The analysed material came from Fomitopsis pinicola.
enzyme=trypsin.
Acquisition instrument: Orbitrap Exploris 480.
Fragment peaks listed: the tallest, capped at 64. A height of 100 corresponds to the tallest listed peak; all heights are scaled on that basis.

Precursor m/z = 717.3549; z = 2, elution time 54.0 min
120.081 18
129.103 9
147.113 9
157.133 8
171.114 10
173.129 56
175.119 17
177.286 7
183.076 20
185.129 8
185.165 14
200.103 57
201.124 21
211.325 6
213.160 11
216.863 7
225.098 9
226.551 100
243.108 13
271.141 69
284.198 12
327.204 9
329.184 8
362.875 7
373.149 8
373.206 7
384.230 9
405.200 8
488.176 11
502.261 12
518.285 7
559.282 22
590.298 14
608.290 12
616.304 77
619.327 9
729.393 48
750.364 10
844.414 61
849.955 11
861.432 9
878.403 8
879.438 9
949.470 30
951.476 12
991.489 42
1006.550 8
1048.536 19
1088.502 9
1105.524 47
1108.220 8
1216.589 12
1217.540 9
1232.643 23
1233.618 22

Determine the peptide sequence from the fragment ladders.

Precursor m/z 717.3549 at 2+ works out to 1432.695 Da neutral mass.

With water plus a proton (19.018) as the starting point, the y ladder from the C-terminus reads:
y1 175.119: +156.101 = R
y? 502.261: +327.142 = residues not identified by this step
y? 559.282: +57.021 = G
y? 616.304: +57.022 = G
y? 729.393: +113.089 = L/I
y? 844.414: +115.021 = D
y? 991.489: +147.075 = F
y? 1105.524: +114.035 = N
Taking the last y ion from MH+ leaves 328.18 = residues not identified by this step

b-ion series, N-terminus onward, starting at 1.007 (a proton):
b2 201.124: +200.117 = a gap that fits L/I + S, or T + V (order open)
b3 329.184: +128.060 = Q
b5 590.298: +261.114 = a gap that fits F + N (order open)

Partial sequence: <gap 200.117>QNFDLGG<gap 327.142>R. Any L could be I.

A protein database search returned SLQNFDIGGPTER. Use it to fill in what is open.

- SL: calculated 200.116, observed 200.117
- PTE: calculated 327.143, observed 327.142
Calculated mass 1432.695 Da; observed 1432.695 Da.

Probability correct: 0.99
Annotation: 175.119 (y1), 502.261 (y4), 559.282 (y5), 616.304 (y6), 729.393 (y7), 844.414 (y8), 991.489 (y9), 1105.524 (y10), 201.124 (b2), 329.184 (b3), 590.298 (b5), 1088.502 (y10-NH3), 608.290 (y11-H2O^2), 173.129 (a2), 171.114 (int. IG), 243.108 (int. QN), 120.081 (immonium F)
Likely interfering peptide: AQALVAQMTLEEK, charge 2, m/z 716.38; its peaks: 147.113 (y1), 200.103 (b2), 271.141 (b3), 405.200 (y3), 518.285 (y4), 619.327 (y5), 750.364 (y6), 949.470 (y8), 1048.536 (y9)